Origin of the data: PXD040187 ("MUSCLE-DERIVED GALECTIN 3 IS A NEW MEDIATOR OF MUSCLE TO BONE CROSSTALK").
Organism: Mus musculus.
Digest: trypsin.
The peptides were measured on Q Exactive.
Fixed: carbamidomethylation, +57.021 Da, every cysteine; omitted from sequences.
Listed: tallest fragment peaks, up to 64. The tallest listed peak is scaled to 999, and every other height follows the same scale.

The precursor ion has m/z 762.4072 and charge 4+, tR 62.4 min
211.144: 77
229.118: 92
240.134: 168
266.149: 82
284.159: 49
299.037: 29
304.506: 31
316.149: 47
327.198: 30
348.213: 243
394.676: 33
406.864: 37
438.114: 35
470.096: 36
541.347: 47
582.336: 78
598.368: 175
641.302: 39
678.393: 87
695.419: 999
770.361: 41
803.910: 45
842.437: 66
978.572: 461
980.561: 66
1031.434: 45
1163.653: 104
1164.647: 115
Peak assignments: {"internal-PI": 211.14, "internal-VE": 229.12, "b3-H2O": 240.13, "internal-SVE": 316.15, "y7 2+": 348.21, "y6": 582.34, "y7-NH3": 678.39, "y7": 695.42, "y12": 1163.65, "y12 isotope": 1164.65}
Interpretation: VASVESSSGEAFHVGKTPIVGQPSIPGGPVR
Match confidence: tentative